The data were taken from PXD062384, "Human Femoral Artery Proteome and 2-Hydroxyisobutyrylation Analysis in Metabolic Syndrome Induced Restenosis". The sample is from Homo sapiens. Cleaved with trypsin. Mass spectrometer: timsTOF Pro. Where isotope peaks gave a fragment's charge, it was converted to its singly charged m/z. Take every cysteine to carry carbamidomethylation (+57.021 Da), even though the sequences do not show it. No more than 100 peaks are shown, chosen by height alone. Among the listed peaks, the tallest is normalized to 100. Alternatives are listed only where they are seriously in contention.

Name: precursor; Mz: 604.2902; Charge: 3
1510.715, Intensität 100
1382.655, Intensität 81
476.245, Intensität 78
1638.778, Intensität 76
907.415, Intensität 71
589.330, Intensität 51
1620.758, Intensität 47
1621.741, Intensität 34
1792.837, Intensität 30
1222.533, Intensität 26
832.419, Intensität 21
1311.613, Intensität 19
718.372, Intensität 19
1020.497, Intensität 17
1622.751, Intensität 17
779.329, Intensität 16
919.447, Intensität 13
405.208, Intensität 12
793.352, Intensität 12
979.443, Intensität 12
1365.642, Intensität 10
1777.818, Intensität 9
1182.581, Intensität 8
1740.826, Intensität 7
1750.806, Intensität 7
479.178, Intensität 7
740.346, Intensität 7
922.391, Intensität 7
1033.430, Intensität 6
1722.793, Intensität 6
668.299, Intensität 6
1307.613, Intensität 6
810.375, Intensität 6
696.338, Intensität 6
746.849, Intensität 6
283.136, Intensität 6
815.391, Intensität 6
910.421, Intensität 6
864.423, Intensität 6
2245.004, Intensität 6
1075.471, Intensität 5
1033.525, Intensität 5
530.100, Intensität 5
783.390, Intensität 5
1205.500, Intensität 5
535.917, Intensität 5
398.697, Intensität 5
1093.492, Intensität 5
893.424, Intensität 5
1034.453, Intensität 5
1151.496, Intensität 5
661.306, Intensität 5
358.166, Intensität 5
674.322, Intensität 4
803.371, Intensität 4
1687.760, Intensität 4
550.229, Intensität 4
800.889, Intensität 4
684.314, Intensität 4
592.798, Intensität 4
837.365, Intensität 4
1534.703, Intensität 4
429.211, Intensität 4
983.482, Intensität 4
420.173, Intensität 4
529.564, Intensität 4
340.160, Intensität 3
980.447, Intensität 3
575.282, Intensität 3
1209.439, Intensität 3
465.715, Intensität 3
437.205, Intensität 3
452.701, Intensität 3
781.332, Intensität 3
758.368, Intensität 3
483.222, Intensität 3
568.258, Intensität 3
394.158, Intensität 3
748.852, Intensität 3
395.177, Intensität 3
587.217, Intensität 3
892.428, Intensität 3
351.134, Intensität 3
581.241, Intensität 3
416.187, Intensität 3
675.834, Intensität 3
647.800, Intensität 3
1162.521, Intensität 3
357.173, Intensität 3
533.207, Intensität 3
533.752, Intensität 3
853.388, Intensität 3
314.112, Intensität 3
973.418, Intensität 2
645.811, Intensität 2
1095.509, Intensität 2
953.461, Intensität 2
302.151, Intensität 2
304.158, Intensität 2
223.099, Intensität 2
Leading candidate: ATQQAEQLSNELATER with a sodium ion in place of a proton (+21.982 Da) (unlocalised)
Conf.: very likely
Competing matches: none in contention
Protein match: Myosin-11 (MYH11, P35749)
Protein positions: 1762-1777
Neutral mass: 1809.849 Da
Labelled peaks:
304.158 → y2
405.208 → y3
476.245 → y4
589.330 → y5
718.372 → y6
832.419 → y7
919.447 → y8
1311.613 → y11
1382.655 → y12
1510.715 → y13
1638.778 → y14
429.211 → b4
779.329 → b7
892.428 → b8
979.443 → b9
1093.492 → b10
1222.533 → b11
815.391 → y7-NH3
647.800 → y11-NH3++
1365.642 → y12-NH3
746.849 → y13-H2O++
1620.758 → y14-H2O
1621.741 → y14-NH3
1722.793 → y15-NH3
283.136 → b3-H2O
483.222 → b5-NH3
1075.471 → b10-H2O
1205.500 → b11-NH3
864.423 → a8
980.447 → b9 isotope
1622.751 → y14-NH3 isotope